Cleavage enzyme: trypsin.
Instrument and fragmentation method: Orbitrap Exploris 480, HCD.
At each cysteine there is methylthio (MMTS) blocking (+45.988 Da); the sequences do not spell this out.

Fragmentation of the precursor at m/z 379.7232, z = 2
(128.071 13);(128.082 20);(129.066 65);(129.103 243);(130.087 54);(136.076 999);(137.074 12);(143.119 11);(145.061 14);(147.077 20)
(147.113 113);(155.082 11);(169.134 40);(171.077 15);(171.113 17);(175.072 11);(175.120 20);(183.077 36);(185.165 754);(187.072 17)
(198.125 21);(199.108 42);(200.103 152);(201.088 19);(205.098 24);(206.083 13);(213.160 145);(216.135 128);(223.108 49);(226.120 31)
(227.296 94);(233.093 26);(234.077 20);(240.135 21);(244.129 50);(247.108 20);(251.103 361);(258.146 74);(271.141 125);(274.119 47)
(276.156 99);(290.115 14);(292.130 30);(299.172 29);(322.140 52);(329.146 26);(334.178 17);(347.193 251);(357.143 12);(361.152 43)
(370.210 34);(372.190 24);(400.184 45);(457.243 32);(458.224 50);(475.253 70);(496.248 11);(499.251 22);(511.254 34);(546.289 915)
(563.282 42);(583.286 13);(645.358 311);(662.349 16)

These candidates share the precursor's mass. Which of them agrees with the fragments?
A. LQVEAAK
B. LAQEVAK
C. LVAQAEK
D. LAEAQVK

Option C: LVAQAEK.

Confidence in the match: 99%
Annotated peaks: {"y1-18": 129.103, "y1-17": 130.087, "int(VA-28)": 143.119, "y1": 147.113, "int(VA)": 171.113, "int(AE-18)": 183.077, "a2": 185.165, "int(AQ)": 200.103, "int(AE)": 201.088, "b2": 213.160, "y2-18": 258.146, "int(AQA)": 271.141, "y2": 276.156, "int(VAQ)": 299.172, "int(QAE)": 329.146, "y3": 347.193, "int(VAQA)": 370.210, "int(AQAE)": 400.184, "y4-18": 457.243, "y4-17": 458.224, "y4": 475.253, "y5": 546.289, "y6": 645.358}